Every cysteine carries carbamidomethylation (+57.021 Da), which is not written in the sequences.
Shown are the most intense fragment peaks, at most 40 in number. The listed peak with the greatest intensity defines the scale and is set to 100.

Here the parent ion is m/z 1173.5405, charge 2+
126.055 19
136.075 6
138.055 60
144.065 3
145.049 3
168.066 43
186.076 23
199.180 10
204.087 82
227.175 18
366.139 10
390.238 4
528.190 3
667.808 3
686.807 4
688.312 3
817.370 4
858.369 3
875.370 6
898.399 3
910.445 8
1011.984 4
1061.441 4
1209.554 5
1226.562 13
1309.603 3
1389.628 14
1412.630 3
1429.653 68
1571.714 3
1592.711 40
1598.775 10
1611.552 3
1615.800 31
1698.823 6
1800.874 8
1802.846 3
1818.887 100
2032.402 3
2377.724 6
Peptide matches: {"IIYPGTLWCGHGN(HexNAc2Hex2)K": 0.90}
Modified residues: an N-glycan of composition HexNAc2Hex2 on N13
Chemical formula: C102H156N22O39S
Monoisotopic mass: 2345.0621 Da
Matched intensity: 67%
Bond coverage: 3 of 13
Source protein: Phospholipase A2 (P00630)
Location: 34-47
Protein's organism: Apis mellifera
Order not shown by the fragments: P4-L7, W8-K14
Matched peaks: 1818.887 -> Y1; 204.087 -> HexNAc; 138.055 -> HexNAc fragment; 168.066 -> HexNAc-2H2O; 1615.800 -> Y0; 186.076 -> HexNAc-H2O; 227.175 -> b2; 1389.628 -> y12; 1226.562 -> y11; 199.180 -> a2; 366.139 -> HexHexNAc; 136.075 -> immonium Y; 1209.554 -> y11-NH3; 390.238 -> b3; 686.807 -> y12-NH3²⁺; 528.190 -> Hex2HexNAc; 144.065 -> HexNAc fragment; 858.369 -> y7

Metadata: Origin (species): Apis mellifera. Sample conditions: material: crude venom. Proteolysis: trypsin. Instrument | Q Exactive HF-X.